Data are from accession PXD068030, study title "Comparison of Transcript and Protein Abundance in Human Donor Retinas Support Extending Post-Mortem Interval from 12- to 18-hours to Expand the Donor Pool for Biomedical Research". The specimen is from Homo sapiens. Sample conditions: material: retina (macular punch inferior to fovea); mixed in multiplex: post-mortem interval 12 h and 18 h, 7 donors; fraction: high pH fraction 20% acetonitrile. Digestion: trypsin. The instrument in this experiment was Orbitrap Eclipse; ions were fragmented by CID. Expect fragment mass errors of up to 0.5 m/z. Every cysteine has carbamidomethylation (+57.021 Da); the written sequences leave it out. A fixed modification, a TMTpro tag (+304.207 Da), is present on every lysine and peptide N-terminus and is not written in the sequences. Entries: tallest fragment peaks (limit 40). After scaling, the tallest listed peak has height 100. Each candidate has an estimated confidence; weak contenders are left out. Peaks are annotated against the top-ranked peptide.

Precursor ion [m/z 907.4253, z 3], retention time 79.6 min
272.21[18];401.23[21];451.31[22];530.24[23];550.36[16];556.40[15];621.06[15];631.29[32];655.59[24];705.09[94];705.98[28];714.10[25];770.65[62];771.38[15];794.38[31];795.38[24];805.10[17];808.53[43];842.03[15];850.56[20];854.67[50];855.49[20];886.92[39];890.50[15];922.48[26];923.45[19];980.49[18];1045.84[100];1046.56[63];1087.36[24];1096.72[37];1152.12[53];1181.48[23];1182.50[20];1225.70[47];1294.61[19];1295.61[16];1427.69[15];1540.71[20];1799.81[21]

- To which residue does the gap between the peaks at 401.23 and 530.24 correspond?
  The residue matching the gap of 129.01 is glutamate (E), residue mass 129.04.

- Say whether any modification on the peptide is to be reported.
  Yes, the peptide carries oxidation on M3.

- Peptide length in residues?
  20 residues.

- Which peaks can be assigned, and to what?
  272.21 (y2 +PR), 401.23 (y3 +E), 530.24 (y4 +E), 631.29 (y5 +T), 794.38 (y6 +Y), 922.48 (y7 +Q), 1181.48 (y9 +CV), 1294.61 (y10 +L), 980.49 (b6), 556.40 (b7^2 +M), 621.06 (b8^2 +E), 714.10 (b10^2 +SV), 770.65 (b11^2 +L), 850.56 (b12^2 +C), 1045.84 (b15^2 +VQY), 705.09 (b10-18^2), 923.45 (y7 isotope), 1182.50 (y9 isotope), 1295.61 (y10 isotope)

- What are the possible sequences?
  GDM(ox)DQIMESVLCVQYTEEPR
Estimated probability: 85%
Alternatives: GDMDQIM(ox)ESVLCVQYTEEPR (confidence 10%)

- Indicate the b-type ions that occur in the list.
  b6, b7, b8, b10, b11, b12 and b15.

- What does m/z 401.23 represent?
  The annotation at m/z 401.23 is y3, which stands for the last 3 residues (EPR), charge 1+.